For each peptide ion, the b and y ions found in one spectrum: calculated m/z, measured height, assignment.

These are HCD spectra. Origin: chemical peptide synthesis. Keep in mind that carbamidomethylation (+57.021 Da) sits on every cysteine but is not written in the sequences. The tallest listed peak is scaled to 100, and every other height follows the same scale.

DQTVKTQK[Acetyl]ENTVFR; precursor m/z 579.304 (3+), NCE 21
244.09 25 b2
322.19 2 y2
345.14 4 b3
444.21 1 b4
468.25 2 y7^2+
486.26 2 b8^2+
522.30 2 y4
550.78 2 b9^2+
636.35 10 y5
646.85 16 y10^2+
696.39 25 y11^2+
746.91 100 y12^2+
765.39 7 y6

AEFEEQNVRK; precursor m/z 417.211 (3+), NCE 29
147.11 42 y1
201.09 45 b2
303.21 16 y2
322.70 5 y5^2+
387.22 26 y6^2+
402.28 12 y3
451.74 37 y7^2+
516.33 30 y4
525.27 100 y8^2+
589.79 15 y9^2+
644.38 48 y5
773.43 88 y6
902.47 30 y7

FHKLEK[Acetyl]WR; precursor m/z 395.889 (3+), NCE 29
175.12 20 y1
266.16 24 y3^2+
285.13 31 b2
328.18 1 b5^2+
361.20 44 y2
413.23 8 b3
451.27 50 y6^2+
519.80 100 y7^2+
526.31 5 b4
531.30 40 y3
655.36 1 b5
660.35 39 y4
773.43 89 y5
901.53 24 y6

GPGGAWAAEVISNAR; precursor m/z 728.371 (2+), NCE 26
155.08 9 b2
175.12 3 y1
212.10 9 b3
246.16 3 y2
269.12 11 b4
340.16 54 b5
360.20 6 y3
447.23 29 y4
526.24 49 b6
560.32 29 y5
597.28 31 b7
659.38 29 y6
668.32 14 b8
699.86 11 y14^2+
788.43 40 y7
797.36 9 b9
859.46 86 y8
896.43 9 b10
930.50 100 y9
1009.51 9 b11
1116.58 80 y10
1187.62 14 y11
1244.64 6 y12
1301.66 14 y13